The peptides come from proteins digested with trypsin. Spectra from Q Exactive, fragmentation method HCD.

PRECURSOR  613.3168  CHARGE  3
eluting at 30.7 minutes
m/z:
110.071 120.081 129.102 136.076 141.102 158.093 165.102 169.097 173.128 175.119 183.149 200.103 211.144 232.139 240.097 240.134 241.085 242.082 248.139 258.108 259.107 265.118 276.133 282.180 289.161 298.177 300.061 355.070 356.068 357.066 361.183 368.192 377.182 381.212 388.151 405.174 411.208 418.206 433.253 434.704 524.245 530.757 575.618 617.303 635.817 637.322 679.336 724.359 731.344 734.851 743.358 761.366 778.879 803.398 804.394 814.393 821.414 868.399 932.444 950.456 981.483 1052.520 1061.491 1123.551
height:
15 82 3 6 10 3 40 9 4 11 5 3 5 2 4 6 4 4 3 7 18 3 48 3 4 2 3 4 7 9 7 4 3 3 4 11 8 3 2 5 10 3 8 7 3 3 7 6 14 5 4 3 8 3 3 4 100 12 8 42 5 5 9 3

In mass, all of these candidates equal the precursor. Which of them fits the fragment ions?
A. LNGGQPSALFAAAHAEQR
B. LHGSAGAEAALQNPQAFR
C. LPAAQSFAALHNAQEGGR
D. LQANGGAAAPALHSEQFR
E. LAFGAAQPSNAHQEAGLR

Candidate C.

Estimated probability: 0.99
Peak annotations: 110.071: imm(H), 120.081: imm(F), 158.093: y1-NH3+, 175.119: y1+, 183.149: a2+, 211.144: b2+, 232.139: y2+, 240.134: internal-PAA, 265.118: y5-NH3++, 282.180: b3+, 289.161: y3+, 368.192: internal-PAAQ, 377.182: internal-SFAA, 418.206: y4+, 434.704: y8++, 575.618: y17+++, 617.303: y6+, 635.817: y12++, 679.336: y13++, 731.344: y7+, 734.851: y14-NH3++, 743.358: y14++, 778.879: y15++, 814.393: y16++, 868.399: y8+, 981.483: y9+, 1052.520: y10+, 1123.551: y11+